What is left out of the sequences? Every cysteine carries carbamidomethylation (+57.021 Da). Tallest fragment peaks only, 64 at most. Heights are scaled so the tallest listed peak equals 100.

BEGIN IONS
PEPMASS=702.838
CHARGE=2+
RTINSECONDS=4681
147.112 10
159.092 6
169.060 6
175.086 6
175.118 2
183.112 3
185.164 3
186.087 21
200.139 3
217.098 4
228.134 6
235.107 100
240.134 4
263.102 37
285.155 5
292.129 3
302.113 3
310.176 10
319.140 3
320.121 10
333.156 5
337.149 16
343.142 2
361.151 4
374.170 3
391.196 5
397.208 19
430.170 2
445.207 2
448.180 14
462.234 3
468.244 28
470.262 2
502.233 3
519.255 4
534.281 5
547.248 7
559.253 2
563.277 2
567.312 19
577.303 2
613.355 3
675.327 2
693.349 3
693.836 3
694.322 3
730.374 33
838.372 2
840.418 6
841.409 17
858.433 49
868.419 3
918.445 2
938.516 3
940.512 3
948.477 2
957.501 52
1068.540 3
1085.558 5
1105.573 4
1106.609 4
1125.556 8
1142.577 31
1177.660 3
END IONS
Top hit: DFGQVQYVASYK - 0.99
Elemental formula: C65H93N15O20 | Calculated mass: 1403.6721 Da | Explained intensity: 83%
Fragment matches: 147.112 (y1), 186.087 (GQ internal), 200.139 (QV-CO internal), 228.134 (QV internal), 235.107 (a2), 263.102 (b2), 285.155 (GQV internal), 292.129 (a3), 302.113 (b3-H2O), 310.176 (y2), 320.121 (b3), 333.156 (FGQ internal), 391.196 (VQY internal), 397.208 (y3), 430.170 (b4-H2O), 448.180 (b4), 462.234 (QYVA internal), 468.244 (y4), 519.255 (a5), 534.281 (y9-H2O 2+), 547.248 (b5), 563.277 (y10-NH3 2+), 567.312 (y5), 693.836 (p-H2O 2+), 694.322 (p-NH3 2+), 730.374 (y6), 838.372 (b7), 840.418 (y7-H2O), 841.409 (y7-NH3), 858.433 (y7), 957.501 (y8), 1068.540 (y9-NH3), 1085.558 (y9), 1125.556 (y10-NH3), 1142.577 (y10)

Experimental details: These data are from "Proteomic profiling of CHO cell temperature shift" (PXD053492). Species sampled: Cricetulus griseus. Peptides were produced with trypsin as the protease. Instrument: Orbitrap Eclipse; fragmentation: HCD.